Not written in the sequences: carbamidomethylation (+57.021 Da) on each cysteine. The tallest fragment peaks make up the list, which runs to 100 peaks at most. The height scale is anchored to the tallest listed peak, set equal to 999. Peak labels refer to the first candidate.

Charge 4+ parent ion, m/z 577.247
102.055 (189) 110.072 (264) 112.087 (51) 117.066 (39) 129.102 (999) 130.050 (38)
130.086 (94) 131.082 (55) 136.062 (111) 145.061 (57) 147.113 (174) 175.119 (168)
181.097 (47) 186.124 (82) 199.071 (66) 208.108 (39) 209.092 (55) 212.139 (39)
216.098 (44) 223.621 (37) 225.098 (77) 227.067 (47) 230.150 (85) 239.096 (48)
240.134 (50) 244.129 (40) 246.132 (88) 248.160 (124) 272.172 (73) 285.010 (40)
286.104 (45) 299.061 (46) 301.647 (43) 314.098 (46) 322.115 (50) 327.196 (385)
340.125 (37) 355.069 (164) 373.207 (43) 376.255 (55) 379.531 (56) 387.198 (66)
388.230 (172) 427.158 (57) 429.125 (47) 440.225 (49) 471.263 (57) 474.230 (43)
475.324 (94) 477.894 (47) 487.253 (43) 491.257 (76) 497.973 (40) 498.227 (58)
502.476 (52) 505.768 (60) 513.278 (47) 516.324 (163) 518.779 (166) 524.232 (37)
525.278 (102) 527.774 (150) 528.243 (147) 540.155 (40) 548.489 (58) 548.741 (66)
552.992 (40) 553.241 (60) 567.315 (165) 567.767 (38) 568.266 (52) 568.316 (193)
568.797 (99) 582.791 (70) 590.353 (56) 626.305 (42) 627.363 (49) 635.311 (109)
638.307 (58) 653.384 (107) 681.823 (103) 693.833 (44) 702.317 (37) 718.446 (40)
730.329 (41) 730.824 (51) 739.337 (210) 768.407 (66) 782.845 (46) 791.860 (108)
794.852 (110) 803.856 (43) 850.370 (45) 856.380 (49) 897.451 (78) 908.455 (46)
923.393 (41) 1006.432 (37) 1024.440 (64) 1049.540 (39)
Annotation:
  102.055 immonium E
  117.066 a2
  129.102 y1-H2O
  130.086 y1-NH3
  145.061 b2
  147.113 y1
  230.150 y2-H2O
  248.160 y2
  301.647 b6²⁺
  376.255 y3
  387.198 b4
  474.230 b5
  475.324 y4
  525.278 y9²⁺
  582.791 y10²⁺
  590.353 y5
  638.307 y11-H2O²⁺
  681.823 y12-H3PO4²⁺
  718.446 y6
  739.337 y13-H3PO4²⁺
  803.856 y14-H3PO4²⁺
  1049.540 y9
Proposed peptides: {"SGKNSQEDS[+79.9663]EDSEDKDVKTK": "high, 95%"}
Mods: phosphorylation on S9
Species: Homo sapiens
Measured neutral mass: 2304.959 Da
Residues the ladder does not order: S1-G2, K3-N4, E7-E10, S12-D14

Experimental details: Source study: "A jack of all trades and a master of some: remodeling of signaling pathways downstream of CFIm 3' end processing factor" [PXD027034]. The sample was prepared from Homo sapiens. Recorded on Q Exactive HF.